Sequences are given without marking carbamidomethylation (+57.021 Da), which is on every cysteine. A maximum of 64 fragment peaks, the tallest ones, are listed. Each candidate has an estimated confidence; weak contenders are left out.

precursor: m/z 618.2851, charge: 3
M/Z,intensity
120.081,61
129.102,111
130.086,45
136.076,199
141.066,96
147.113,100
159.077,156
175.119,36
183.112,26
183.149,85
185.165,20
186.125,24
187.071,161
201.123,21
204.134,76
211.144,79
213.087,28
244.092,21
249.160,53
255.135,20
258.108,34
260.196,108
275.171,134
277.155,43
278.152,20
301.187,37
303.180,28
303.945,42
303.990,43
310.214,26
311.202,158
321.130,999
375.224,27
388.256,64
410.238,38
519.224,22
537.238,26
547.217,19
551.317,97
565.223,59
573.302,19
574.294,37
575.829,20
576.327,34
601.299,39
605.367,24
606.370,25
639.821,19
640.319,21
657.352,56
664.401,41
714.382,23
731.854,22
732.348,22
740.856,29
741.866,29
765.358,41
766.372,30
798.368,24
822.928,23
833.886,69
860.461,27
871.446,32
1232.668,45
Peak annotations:
mz,ion
147.113,y1
204.134,y2
275.171,y3
388.256,y4
551.317,y5
664.401,y6
639.821,y12²⁺
740.856,y14²⁺
798.368,y15²⁺
833.886,y16²⁺
187.071,b2
258.108,b3
129.102,y1-H2O
130.086,y1-NH3
186.125,y2-H2O
731.854,y14-H2O²⁺
732.348,y14-NH3²⁺
159.077,a2
136.076,immonium Y
640.319,y12²⁺ iso1
Match: GEADAMSLDGGYLYIAGK with a sodium ion in place of a proton (+21.982 Da); the site is not settled
Estimated confidence: good, 90%
Protein's organism: Bos taurus
Observed mass: 1851.833 Da

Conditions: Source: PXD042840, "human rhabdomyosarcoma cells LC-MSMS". The sample originates from Homo sapiens. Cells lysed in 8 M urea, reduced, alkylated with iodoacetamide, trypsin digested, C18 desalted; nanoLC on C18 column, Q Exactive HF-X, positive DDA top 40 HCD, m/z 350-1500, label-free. Proteins were proteolysed with trypsin. The technique used to fragment the peptides was HCD.